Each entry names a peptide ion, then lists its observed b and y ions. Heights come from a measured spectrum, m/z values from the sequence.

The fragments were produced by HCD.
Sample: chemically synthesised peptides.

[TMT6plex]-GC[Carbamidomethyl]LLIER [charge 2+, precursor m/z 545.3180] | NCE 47
175.1190   100% y1
287.1917   12% b1
304.1616   10% y2
417.2456   6% y3
447.2223   98% b2
530.3297   6% y4
560.3064   90% b3
643.4138   4% y5
673.3904   45% b4
786.4745   3% b5
803.4444   3% y6

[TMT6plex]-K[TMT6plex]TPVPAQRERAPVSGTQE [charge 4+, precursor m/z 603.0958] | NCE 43
148.0604   40% y1
276.1190   11% y2
294.2177   31% b1^2
344.7415   54% b2^2
377.1667   3% y3
393.2679   5% b3^2
442.8021   100% b4^2
446.2870   6% b8^3
489.3012   5% b9^3
491.3285   3% b5^2
521.2202   2% y5
526.8470   12% b6^2
541.3349   11% b10^3
565.0140   2% b11^3
587.4281   10% b1
590.8763   6% b7^2
597.3649   2% b12^3
608.3184   2% y17^3
630.3877   4% b13^3
659.3984   6% b14^3
678.4055   10% b15^3
712.0881   7% b16^3
717.3414   2% y7
733.4482   4% b9^2
763.3895   7% y14^2
861.4501   6% y16^2
884.5970   6% b4
1073.5222   3% y10

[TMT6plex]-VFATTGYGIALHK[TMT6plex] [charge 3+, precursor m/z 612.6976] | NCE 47
257.1710   51% y2^2
313.7130   3% y3^2
329.2386   44% b1
349.2315   2% y4^2
376.2757   100% y1
476.3070   42% b2
513.3347   56% y2
547.3442   39% b3
626.4187   13% y3
648.3918   22% b4
697.4558   11% y4
749.4395   12% b5
806.4610   33% b6
867.5613   1% y6
969.5243   8% b7
1026.5458   16% b8
1139.6299   1% b9

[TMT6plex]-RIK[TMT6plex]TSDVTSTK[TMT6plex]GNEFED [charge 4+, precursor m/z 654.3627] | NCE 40
134.0448   30% y1
263.0874   6% y2
386.2713   6% b1
387.2448   79% b6^3
410.1558   4% y3
420.2676   6% b7^3
428.8103   3% b3^2
453.9502   16% b8^3
482.9609   7% b9^3
516.6434   3% b10^3
522.8502   3% b5^2
580.3636   100% b6^2
629.8978   12% b7^2
635.7294   23% b11^3
654.7366   28% b12^3
680.4216   11% b8^2
692.7509   70% b13^3
723.9377   4% b9^2
735.7651   78% b14^3
774.4615   4% b10^2
784.7878   7% b15^3
1159.7200   3% b6

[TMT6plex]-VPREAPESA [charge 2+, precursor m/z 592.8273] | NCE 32
177.0870   27% y2
306.1296   2% y3
329.2386   77% b1
356.2212   25% b4^2
391.7397   33% b5^2
403.1823   42% y4
440.2661   8% b6^2
474.2195   8% y5
504.7874   100% b7^2
548.3034   49% b8^2
582.3925   3% b3
711.4351   4% b4
782.4722   6% b5
856.4159   54% y8
1008.5676   5% b7

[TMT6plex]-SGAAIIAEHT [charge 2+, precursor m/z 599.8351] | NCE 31
257.1244   74% y2
317.2022   3% b1
374.2237   1% b2
386.1670   13% y3
445.2608   6% b3
457.2041   15% y4
516.2979   26% b4
540.3060   62% b9^2
570.2882   6% y5
629.3820   74% b5
742.4661   48% b6
813.5032   44% b7
942.5458   100% b8

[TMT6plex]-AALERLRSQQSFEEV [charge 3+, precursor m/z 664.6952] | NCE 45
118.0863   77% y1
247.1288   5% y2
301.2073   72% b1
372.2444   100% b2
385.7397   35% b5^2
442.2818   14% b6^2
485.3285   65% b3
520.3323   19% b7^2
563.8483   68% b8^2
614.3711   62% b4
627.8776   73% b9^2
691.9069   22% b10^2
735.4229   19% b11^2

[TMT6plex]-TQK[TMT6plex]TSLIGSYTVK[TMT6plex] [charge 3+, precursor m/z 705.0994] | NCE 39
331.2179   14% b1
376.2757   77% y1
408.7708   11% b3^2
459.2946   22% b4^2
475.3441   35% y2
502.8107   95% b5^2
559.3527   100% b6^2
576.3918   42% y3
615.8947   47% b7^2
644.4055   31% b8^2
687.9215   34% b9^2
739.4551   16% y4
769.4531   19% b10^2
816.5344   3% b3
819.9770   17% b11^2
826.4872   17% y5
828.0108   7% y11^2
883.5087   66% y6
892.0401   9% y12^2
917.5820   6% b4
996.5927   19% y7
1004.6141   5% b5
1109.6768   5% y8
1117.6981   7% b6
1196.7089   5% y9
1230.7822   3% b7
1297.7565   3% y10

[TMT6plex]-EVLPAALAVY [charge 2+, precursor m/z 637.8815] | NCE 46
182.0812   4% y1
281.1496   2% y2
359.2128   18% b1
458.2812   38% b2
571.3653   100% b3
668.4180   7% b4
739.4551   69% b5
810.4922   52% b6
923.5764   2% b7

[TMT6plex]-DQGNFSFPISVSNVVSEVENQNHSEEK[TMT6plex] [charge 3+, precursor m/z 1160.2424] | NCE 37
345.1971   17% b1
376.2757   38% y1
429.7296   5% y5^2
473.2557   7% b2
486.7510   3% y6^2
505.3183   20% y2
530.2772   8% b3
607.8018   7% y8^2
634.3609   16% y3
644.3201   19% b4
721.3929   38% y4
721.8573   4% y10^2
791.3885   17% b5
829.8946   7% y12^2
858.4518   21% y5
878.4205   48% b6
879.4288   18% y13^2
972.4948   16% y6
1025.4890   100% b7
1100.5533   6% y7
1122.5417   6% b8
1214.5963   11% y8
1235.6259   11% b9
1322.6578   7% b10
1343.6389   7% y9

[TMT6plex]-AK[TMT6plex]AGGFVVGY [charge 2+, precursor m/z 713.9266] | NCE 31
182.0812   3% y1
239.1026   5% y2
338.1711   2% y3
422.2763   4% b5^2
495.8105   48% b6^2
545.3447   100% b7^2
594.8789   74% b8^2
623.3896   31% b9^2
658.4652   1% b2
729.5023   1% b3
843.5453   2% b5
990.6136   8% b6
1089.6821   8% b7
1126.6458   1% y9
1188.7505   1% b8

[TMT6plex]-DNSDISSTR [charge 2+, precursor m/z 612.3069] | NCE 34
175.1190   34% y1
276.1666   5% y2
345.1971   28% b1
363.1987   3% y3
450.2307   6% y4
459.2401   26% b2
546.2721   5% b3
563.3148   92% y5
661.2991   100% b4
678.3417   4% y6
765.3737   23% y7
774.3831   18% b5
861.4152   16% b6
879.4166   19% y8
948.4471   9% b7
1049.4949   8% b8

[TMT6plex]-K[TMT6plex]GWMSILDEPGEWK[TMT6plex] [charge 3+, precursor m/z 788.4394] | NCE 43
294.2177   7% b1^2
322.7284   15% b2^2
376.2757   89% y1
415.7681   52% b3^2
423.2396   5% y5^2
481.2883   60% b4^2
524.8043   100% b5^2
562.3550   60% y2
581.3464   22% b6^2
587.4281   16% b1
637.8884   8% b7^2
644.4496   8% b2
691.3976   11% y3
695.4019   30% b8^2
748.4191   28% y4
759.9232   2% b9^2
830.5289   10% b3
845.4719   40% y5
961.5693   6% b4
974.5145   5% y6
1048.6014   10% b5
1089.5414   4% y7
1161.6854   3% b6
1202.6255   2% y8
1389.7965   4% b8

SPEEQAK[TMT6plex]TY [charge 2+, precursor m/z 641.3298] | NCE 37
182.0812   6% y1
185.0921   51% b2
283.1288   7% y2
314.1347   39% b3
443.1772   19% b4
500.2691   3% b7^2
571.2358   7% b5
597.8138   8% y8^2
640.3867   70% y3
642.2729   2% b6
711.4238   100% y4
839.4824   64% y5
968.5250   72% y6
1097.5676   49% y7